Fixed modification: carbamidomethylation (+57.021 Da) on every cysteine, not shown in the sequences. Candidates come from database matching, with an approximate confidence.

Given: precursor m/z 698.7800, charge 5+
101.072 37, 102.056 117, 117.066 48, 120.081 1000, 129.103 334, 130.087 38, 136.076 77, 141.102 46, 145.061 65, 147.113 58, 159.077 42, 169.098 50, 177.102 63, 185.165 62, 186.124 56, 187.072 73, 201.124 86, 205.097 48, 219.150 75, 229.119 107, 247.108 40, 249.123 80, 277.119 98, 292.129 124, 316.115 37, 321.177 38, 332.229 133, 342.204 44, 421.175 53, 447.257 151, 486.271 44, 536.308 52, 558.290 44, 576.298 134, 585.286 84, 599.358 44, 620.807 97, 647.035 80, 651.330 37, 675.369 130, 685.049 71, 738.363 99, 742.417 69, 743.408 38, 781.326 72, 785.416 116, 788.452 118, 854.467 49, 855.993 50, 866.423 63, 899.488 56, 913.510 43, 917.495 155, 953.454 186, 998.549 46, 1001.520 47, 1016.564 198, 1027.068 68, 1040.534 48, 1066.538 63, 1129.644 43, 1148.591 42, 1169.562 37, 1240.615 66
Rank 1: VRTELADKVTKLQVELDNVTGLLSQSDSKSSK via the M+1 peak
Chance of being right: 65%
Alternative assignments: VRTELADKVTKLQVELDN[Deamidated]VTGLLSQSDSKSSK (20%); other (15%)
Organism: Homo sapiens
Labelled peaks for the first candidate:
* 147.113 = y1+
* 321.177 = y3+
* 536.308 = y5+
* 651.330 = y6+
* 738.363 = y7+
* 866.423 = y8+
* 953.454 = y9+
* 1066.538 = y10+
* 486.271 = b4+
* 599.358 = b5+
* 785.416 = b7+
* 913.510 = b8+
* 855.993 = b15++
* 647.035 = b17+++
* 1027.068 = b18++
* 685.049 = b18+++
* 129.103 = y1-H2O+
* 130.087 = y1-NH3+
* 101.072 = immonium Q
* 102.056 = immonium E

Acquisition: Sampled organism(s): Homo sapiens. The sample: material: peripheral blood mononuclear cells; treatment: untreated control; extract: cytoplasmic proteins; method: LC-MS/MS, Q Exactive. The sample was digested using trypsin. Dissociation method: HCD.